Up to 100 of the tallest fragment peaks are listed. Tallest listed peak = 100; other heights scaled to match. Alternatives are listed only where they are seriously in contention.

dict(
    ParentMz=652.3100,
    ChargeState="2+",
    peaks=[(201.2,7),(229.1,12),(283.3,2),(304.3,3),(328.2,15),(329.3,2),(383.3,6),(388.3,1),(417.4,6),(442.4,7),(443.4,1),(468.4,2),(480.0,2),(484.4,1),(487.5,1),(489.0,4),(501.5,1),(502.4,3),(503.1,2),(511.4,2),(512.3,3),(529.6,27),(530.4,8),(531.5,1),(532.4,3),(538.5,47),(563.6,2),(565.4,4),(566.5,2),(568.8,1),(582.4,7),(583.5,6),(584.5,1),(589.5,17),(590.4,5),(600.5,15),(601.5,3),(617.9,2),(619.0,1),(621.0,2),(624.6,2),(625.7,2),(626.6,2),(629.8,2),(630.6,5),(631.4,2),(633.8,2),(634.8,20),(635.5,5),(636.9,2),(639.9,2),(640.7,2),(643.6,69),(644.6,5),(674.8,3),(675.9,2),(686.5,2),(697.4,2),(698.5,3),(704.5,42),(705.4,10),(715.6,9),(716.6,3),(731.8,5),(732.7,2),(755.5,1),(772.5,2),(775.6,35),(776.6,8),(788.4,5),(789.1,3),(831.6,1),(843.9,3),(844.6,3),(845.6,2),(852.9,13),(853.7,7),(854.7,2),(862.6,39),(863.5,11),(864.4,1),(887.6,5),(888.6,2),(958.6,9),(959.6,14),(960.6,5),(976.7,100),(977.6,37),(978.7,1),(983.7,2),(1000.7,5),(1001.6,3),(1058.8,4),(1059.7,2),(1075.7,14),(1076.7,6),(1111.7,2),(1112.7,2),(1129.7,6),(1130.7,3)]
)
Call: DLVNSADGDLER - 0.99
Chemical formula: C52H86N16O23; Theoretical neutral mass: 1302.6052 Da; Explained intensity: 78%; Cleavages seen: 10 of 11; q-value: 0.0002; Neutral mass: 1302.605 Da
Peak annotations: 201.2 -> a2 | 229.1 -> b2 | 304.3 -> y2 | 328.2 -> b3 | 417.4 -> y3 | 442.4 -> b4 | 443.4 -> b4 isotope | 489.0 -> y9²⁺ | 512.3 -> b5-NH3 | 529.6 -> y10-H2O²⁺ or b5 | 532.4 -> y4 | 538.5 -> y10²⁺ | 582.4 -> b6-H2O | 589.5 -> y5 | 590.4 -> y5 isotope | 600.5 -> b6 | 601.5 -> b6 isotope | 643.6 -> precursor-H2O²⁺ | 698.5 -> b7-NH3 | 704.5 -> y6 | 705.4 -> y6 isotope | 715.6 -> b7 | 716.6 -> b7 isotope | 772.5 -> b8 | 775.6 -> y7 | 776.6 -> y7 isotope | 844.6 -> y8-H2O | 862.6 -> y8 | 863.5 -> y8 isotope | 887.6 -> b9 | 888.6 -> b9 isotope | 958.6 -> y9-H2O | 959.6 -> y9-NH3 | 960.6 -> y9-NH3 isotope | 976.7 -> y9 | 977.6 -> y9 isotope | 1000.7 -> b10 | 1001.6 -> b10 isotope | 1075.7 -> y10 | 1076.7 -> y10 isotope | 1129.7 -> b11 | 1130.7 -> b11 isotope

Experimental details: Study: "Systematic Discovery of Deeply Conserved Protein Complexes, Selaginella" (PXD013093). Sample: Selaginella moellendorffii. For digestion, trypsin was used. Acquisition was done on Orbitrap Fusion Lumos. MS2 resolution: low (0.5 m/z tolerance).